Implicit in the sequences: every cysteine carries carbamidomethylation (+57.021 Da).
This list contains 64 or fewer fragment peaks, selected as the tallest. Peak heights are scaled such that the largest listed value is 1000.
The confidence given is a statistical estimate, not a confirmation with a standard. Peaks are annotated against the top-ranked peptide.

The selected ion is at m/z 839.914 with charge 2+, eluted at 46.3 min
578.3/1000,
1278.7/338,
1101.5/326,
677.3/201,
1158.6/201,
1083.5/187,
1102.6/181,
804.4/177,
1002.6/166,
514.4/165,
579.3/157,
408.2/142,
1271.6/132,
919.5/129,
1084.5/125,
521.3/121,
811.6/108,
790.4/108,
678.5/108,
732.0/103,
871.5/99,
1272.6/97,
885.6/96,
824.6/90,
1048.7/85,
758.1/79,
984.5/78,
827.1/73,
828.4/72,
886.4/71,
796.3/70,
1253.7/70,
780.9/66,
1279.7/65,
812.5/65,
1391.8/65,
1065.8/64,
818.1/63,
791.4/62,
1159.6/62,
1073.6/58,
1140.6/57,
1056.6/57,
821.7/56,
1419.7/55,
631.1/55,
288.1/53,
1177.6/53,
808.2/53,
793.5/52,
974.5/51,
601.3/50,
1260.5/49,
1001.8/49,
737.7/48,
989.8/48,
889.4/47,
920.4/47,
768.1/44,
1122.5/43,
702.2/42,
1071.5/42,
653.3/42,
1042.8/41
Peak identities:
* 408.2 = y3+
* 521.3 = y4+
* 578.3 = y5+
* 677.3 = y6+
* 790.4 = y7+
* 919.5 = y8+
* 1048.7 = y9+
* 1177.6 = y10+
* 1278.7 = y11+
* 1391.8 = y12+
* 732.0 = y13++
* 288.1 = b3+
* 889.4 = b8+
* 1002.6 = b9+
* 1101.5 = b10+
* 1158.6 = b11+
* 1271.6 = b12+
* 871.5 = b8-H2O+
* 984.5 = b9-H2O+
* 1083.5 = b10-H2O+
* 1140.6 = b11-H2O+
* 1253.7 = b12-H2O+
* 974.5 = a9+
* 1073.6 = a10+
* 579.3 = y5+ iso1
* 678.5 = y6+ iso1
* 791.4 = y7+ iso1
* 920.4 = y8+ iso1
* 1084.5 = b10-H2O+ iso1
* 1102.6 = b10+ iso1
* 1272.6 = b12+ iso1
* 1279.7 = y11+ iso1
Top candidate: SEAITEEELVGLM(+15.99)NK
ID confidence: firm, 99%
Other candidates: none
Chemical formula: C70H119N17O28S
Calculated monoisotopic mass: 1677.8131 Da
Intensity explained: 69%
Cleavages seen: 11 of 14
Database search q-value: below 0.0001
Residues the ladder does not order: S1-E2, M13-K15

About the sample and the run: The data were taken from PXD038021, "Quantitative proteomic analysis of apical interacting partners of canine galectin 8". Source species: Canis lupus familiaris. Conditions of this sample: treatment: GST-galectin 8 pull-down; extract: apical biotinylation and two-step affinity purification. Cleaved with trypsin. Instrument and fragmentation method: LTQ Orbitrap Elite, CID. Fragment tolerance: 0.5 m/z.